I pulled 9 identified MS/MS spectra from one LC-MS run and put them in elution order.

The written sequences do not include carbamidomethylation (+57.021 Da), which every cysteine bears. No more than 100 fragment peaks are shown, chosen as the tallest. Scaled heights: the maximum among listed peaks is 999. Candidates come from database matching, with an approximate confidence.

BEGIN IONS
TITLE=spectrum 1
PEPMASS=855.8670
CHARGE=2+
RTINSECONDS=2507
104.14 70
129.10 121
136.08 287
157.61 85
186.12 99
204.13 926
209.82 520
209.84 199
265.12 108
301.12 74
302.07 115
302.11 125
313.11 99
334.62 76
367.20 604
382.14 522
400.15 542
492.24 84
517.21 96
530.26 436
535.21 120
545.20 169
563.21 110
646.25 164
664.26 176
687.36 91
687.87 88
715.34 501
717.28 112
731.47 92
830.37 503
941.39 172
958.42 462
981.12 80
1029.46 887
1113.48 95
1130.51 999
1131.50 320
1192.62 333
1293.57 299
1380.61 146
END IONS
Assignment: ESGGSYTAQN(deam)GQYYGK, confident
Intensity explained: 69%
Fragment matches: 204.13: y2 +GK, 367.20: y3 +Y, 530.26: y4 +Y, 715.34: y6 +GQ, 830.37: y7 +N(deam), 958.42: y8 +Q, 1029.46: y9 +A, 1130.51: y10 +T, 1293.57: y11 +Y, 1380.61: y12 +S, 129.10: y1-H2O, 186.12: y2-H2O, 941.39: y8-NH3, 1113.48: y10-NH3, 313.11: b4-H2O, 400.15: b5-H2O, 563.21: b6-H2O, 664.26: b7-H2O, 265.12: internal YT, 301.12: internal QN(deam)G, 136.08: immonium Y

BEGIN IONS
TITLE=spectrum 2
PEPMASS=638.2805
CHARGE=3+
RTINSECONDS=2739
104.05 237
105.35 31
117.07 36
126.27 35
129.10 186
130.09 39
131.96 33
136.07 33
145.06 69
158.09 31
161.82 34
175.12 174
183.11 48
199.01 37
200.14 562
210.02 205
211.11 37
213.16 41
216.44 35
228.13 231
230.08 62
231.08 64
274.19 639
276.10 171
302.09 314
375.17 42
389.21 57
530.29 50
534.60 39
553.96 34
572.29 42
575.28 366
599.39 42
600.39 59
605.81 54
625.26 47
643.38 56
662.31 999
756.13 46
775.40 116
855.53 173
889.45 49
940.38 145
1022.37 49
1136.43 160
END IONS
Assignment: SGMMKENEDNLSGEDVR selected as M+2, confident
Intensity explained: 67%
Fragment matches: 175.12: y1 +R, 274.19: y2 +V, 389.21: y3 +D, 575.28: y5 +GE, 662.31: y6 +S, 775.40: y7 +L, 889.45: y8 +N, 145.06: b2 +SG, 276.10: b3 +M, 1136.43: b10, 625.26: b11²⁺ +L, 158.09: y1-NH3, 117.07: a2, 200.14: internal NL-CO, 228.13: internal NL, 230.08: internal DN, 104.05: immonium M

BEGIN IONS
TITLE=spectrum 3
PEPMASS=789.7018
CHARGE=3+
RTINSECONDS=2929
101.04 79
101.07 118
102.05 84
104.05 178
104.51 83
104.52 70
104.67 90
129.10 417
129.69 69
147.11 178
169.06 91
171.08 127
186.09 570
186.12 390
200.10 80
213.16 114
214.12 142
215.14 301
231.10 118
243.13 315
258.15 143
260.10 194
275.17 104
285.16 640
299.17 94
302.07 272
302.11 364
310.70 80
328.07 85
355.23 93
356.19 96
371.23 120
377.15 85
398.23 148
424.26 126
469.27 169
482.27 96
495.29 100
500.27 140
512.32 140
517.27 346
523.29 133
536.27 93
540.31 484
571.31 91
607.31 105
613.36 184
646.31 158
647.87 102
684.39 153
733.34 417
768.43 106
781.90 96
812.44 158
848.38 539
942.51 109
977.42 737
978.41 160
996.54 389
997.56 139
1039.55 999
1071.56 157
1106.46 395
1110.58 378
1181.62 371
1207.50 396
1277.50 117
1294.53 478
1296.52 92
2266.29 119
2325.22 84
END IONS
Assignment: IEKELAQMQSTEEDSENQQK selected as M+2, confident
Intensity explained: 43%
Fragment matches: 147.11: y1 +K, 275.17: y2 +Q, 517.27: y4 +NQ, 646.31: y5 +E, 733.34: y6 +S, 848.38: y7 +D, 977.42: y8 +E, 1106.46: y9 +E, 1207.50: y10 +T, 1294.53: y11 +S, 243.13: b2 +IE, 371.23: b3 +K, 500.27: b4 +E, 613.36: b5 +L, 684.39: b6 +A, 812.44: b7 +Q, 1071.56: b9 +MQ, 536.27: b9²⁺, 129.10: y1-H2O, 258.15: y2-NH3, 1277.50: y11-NH3, 482.27: b4-H2O, 215.14: a2, 101.07: immonium Q, 102.05: immonium E, 104.05: immonium M

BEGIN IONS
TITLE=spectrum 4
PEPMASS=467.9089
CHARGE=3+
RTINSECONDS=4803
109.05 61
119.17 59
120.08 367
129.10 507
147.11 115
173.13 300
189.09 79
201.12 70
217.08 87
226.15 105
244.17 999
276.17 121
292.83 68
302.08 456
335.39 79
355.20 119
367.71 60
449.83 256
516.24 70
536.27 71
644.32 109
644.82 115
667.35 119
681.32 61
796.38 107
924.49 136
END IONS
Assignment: LSEFKEFFEPK selected as M+1, confident
Intensity explained: 75%
Fragment matches: 147.11: y1 +K, 244.17: y2 +P, 667.35: y5 +FFE, 796.38: y6 +E, 924.49: y7 +K, 536.27: y8²⁺ +F, 644.32: y10²⁺ +SE, 201.12: b2 +LS, 129.10: y1-H2O, 226.15: y2-H2O, 355.20: y3-H2O, 173.13: a2, 189.09: internal SE-CO, 217.08: internal SE, 276.17: internal FK, 120.08: immonium F, 644.82: y10²⁺ M+1

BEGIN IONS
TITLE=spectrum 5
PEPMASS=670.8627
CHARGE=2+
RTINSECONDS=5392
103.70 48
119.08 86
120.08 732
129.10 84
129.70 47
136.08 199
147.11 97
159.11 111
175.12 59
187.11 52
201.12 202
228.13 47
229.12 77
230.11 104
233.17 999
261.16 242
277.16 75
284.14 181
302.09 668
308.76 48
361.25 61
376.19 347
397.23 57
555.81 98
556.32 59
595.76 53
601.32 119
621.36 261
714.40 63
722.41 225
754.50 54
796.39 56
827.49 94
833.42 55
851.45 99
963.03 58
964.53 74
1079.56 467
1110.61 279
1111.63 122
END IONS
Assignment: FIDIETPYLTK selected as M+1, confident
Intensity explained: 62%
Fragment matches: 147.11: y1 +K, 361.25: y3 +LT, 621.36: y5 +PY, 722.41: y6 +T, 851.45: y7 +E, 964.53: y8 +I, 1079.56: y9 +D, 261.16: b2 +FI, 376.19: b3 +D, 129.10: y1-H2O, 233.17: a2, 201.12: internal ID-CO, 229.12: internal ID, 277.16: internal YL, 120.08: immonium F, 136.08: immonium Y

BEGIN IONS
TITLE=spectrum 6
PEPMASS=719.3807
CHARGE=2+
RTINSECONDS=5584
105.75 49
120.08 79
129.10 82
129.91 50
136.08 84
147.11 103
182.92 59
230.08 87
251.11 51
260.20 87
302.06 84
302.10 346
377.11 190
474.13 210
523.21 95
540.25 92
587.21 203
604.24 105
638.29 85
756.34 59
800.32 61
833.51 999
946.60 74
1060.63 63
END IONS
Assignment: GGDM(ox)NLPVTYLLK selected as M+1, confident
Intensity explained: 67%
Fragment matches: 147.11: y1 +K, 260.20: y2 +L, 833.51: y7, 946.60: y8 +L, 1060.63: y9 +N, 230.08: b3 +GGD, 377.11: b4 +M(ox), 604.24: b6 +NL, 129.10: y1-H2O, 474.13: b5-NH3, 587.21: b6-NH3, 136.08: immonium Y

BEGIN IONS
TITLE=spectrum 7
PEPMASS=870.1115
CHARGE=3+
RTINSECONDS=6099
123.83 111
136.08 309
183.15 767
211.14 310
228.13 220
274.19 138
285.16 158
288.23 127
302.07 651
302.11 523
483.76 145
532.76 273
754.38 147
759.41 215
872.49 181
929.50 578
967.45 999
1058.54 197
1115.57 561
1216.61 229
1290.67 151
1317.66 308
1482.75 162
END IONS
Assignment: YGFKDDIQPILTTGEGLNEEIVR selected as M+1, probable
Intensity explained: 72%
Fragment matches: 274.19: y2 +VR, 872.49: y7, 929.50: y8 +G, 1058.54: y9 +E, 1115.57: y10 +G, 1216.61: y11 +T, 1317.66: y12 +T, 967.45: b8, 532.76: b9²⁺ +P, 1290.67: b11 +IL, 183.15: internal PI-CO, 211.14: internal PI, 228.13: internal LN, 285.16: internal GLN, 136.08: immonium Y

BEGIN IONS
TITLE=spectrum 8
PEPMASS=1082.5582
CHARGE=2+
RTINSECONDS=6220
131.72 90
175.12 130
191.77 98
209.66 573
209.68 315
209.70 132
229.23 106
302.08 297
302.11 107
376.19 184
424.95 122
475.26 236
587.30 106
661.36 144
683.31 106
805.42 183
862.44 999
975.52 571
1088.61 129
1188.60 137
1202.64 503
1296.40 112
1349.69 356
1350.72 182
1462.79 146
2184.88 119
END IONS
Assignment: IEENSQLFNLLGGSSVVNSR selected as M+1, confident
Intensity explained: 56%
Fragment matches: 175.12: y1 +R, 376.19: y3 +NS, 475.26: y4 +V, 661.36: y6 +SV, 805.42: y8 +GS, 862.44: y9 +G, 975.52: y10 +L, 1088.61: y11 +L, 1202.64: y12 +N, 1462.79: y14 +LF, 1188.60: b10, 683.31: b6-H2O

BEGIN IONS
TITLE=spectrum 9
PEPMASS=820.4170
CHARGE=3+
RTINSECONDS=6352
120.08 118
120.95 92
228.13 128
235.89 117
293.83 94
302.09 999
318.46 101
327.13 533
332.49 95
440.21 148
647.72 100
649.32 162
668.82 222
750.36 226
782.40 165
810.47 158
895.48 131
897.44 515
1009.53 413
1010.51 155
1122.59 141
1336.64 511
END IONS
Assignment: QAHFQGILNLPNDLFTSQESAK selected as M+1, probable
Intensity explained: 67%
Fragment matches: 649.32: y6, 750.36: y7 +T, 897.44: y8 +F, 1010.51: y9 +L, 1336.64: y12 +PND, 668.82: y12²⁺, 782.40: b7, 895.48: b8 +L, 1009.53: b9 +N, 1122.59: b10 +L, 440.21: y8-H2O²⁺, 228.13: internal LN, 327.13: internal PND, 120.08: immonium F

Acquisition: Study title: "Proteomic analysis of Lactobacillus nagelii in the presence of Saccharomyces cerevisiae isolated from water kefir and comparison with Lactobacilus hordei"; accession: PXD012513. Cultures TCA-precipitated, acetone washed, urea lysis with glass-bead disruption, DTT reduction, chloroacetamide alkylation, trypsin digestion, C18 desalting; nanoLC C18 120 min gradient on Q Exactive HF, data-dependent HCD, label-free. The sample: organism: Liquorilactobacillus hordei; strain: TMW 1.1822; material: whole culture cells; treatment: none (single culture); time: 10 hour; medium: water kefir medium. Cleavage enzyme: trypsin. Instrument: Q Exactive HF; fragmentation: HCD.